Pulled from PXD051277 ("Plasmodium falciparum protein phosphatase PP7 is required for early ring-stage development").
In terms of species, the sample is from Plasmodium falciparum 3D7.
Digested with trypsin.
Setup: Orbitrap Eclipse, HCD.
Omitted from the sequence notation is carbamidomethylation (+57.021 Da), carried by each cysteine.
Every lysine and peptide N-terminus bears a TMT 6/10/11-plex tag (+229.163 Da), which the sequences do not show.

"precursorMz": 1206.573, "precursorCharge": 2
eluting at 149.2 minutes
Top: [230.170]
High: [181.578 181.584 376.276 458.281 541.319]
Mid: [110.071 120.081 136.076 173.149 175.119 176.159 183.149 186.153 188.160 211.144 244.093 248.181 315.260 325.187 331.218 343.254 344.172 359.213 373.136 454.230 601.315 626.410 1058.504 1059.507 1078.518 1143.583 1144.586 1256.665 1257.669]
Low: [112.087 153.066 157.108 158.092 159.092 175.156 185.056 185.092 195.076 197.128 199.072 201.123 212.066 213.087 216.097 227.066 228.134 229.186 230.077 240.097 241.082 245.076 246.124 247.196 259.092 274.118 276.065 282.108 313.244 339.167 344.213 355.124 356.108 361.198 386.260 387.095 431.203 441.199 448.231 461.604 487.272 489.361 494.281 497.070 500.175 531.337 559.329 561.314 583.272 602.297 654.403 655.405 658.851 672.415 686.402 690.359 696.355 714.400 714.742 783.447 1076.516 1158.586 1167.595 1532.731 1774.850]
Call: LDT[Phospho]IECDIPINEELSWR (prob. 99%)
Mods: phosphorylation on T3
Theoretical neutral mass: 2411.1283 Da
Share of listed intensity explained: 49%
Backbone bonds with an ion: 9 of 16
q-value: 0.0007
Source protein: Hexokinase (HK, Q02155)
Organism: Plasmodium falciparum
Neutral mass: 2411.131 Da
Stretches of unproven order: T3-D7, P9-E12
Fragment annotation:
m/z 230.17: cleaved tag
m/z 541.32: b3-H3PO4
m/z 458.28: b2
m/z 175.12: y1
m/z 343.25: b1
m/z 1059.51: b7-H3PO4 M+1
m/z 1058.50: b7-H3PO4
m/z 315.26: a1
m/z 373.14: int. NEE
m/z 1256.67: y10
m/z 1143.58: y9
m/z 454.23: int. PINE
m/z 325.19: int. PIN
m/z 344.17: y2-NH3
m/z 159.09: W immonium
m/z 583.27: int. PINEE
m/z 561.31: y4
m/z 448.23: y3
m/z 654.40: b4-H3PO4
m/z 158.09: y1-NH3
m/z 361.20: y2
m/z 783.45: b5-H3PO4
m/z 690.36: y5
m/z 112.09: R-NH3 immonium
m/z 431.20: y3-NH3
m/z 355.12: int. NEE-H2O
m/z 157.11: y1-H2O
m/z 696.36: int. PINEEL